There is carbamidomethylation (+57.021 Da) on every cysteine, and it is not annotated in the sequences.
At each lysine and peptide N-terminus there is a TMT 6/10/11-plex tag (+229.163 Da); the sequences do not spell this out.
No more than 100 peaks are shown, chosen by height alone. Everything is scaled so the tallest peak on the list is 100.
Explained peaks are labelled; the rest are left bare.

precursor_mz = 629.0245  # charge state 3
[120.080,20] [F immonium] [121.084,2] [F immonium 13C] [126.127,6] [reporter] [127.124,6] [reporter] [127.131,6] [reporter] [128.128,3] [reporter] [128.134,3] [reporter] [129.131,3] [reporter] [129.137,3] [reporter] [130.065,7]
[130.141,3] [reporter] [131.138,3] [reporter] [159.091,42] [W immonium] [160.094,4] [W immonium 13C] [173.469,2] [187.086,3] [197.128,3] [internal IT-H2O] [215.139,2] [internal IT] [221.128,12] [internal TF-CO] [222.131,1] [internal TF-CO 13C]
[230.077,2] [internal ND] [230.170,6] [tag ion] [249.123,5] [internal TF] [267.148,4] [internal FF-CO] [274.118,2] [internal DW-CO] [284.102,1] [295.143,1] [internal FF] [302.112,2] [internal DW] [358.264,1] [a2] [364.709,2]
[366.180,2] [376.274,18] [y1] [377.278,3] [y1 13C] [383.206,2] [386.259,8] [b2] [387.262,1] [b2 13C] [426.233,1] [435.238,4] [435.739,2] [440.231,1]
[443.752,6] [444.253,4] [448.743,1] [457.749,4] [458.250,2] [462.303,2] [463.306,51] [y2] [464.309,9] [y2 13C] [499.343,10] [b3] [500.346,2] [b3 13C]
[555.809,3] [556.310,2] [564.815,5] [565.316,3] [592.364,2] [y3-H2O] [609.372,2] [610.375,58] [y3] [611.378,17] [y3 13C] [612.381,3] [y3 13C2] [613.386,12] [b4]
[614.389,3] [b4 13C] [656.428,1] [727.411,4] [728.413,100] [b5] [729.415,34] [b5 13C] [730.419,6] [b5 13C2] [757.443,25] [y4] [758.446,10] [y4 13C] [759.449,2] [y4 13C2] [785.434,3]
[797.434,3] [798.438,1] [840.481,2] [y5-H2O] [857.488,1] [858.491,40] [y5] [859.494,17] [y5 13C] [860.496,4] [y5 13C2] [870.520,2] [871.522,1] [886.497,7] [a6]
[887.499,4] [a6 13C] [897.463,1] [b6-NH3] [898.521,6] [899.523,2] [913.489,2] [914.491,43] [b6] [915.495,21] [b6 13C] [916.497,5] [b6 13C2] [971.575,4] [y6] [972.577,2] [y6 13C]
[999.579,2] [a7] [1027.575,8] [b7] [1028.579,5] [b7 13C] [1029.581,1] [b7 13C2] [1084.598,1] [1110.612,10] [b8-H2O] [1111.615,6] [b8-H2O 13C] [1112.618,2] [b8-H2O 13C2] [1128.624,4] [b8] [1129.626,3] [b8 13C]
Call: GVLNDWITFFSK
ID confidence: 0.99
Modified residues: only the fixed ones | Theoretical neutral mass: 1884.0551 Da | Bond coverage: 10 of 11 | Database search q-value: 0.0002 | Source protein: Putative heme binding protein (CTHT_0052070, G0SDK1) | Order not shown by the fragments: G1-V2

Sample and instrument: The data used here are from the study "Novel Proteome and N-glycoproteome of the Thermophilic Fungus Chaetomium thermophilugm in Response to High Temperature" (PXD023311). Organism of origin: Thermochaetoides thermophila. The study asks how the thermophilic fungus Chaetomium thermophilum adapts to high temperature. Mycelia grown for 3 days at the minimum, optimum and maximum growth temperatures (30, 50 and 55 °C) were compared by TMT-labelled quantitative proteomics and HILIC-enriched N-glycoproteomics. Sample details: strain: CGMCC 3.17990; material: mycelium; medium: CCM medium; time: 3 days growth; temperature: 30, 50 and 55 °C mixed in one TMT set; fraction: 14. Cleavage enzyme: trypsin. MS/MS on Q Exactive Plus, fragmentation by HCD.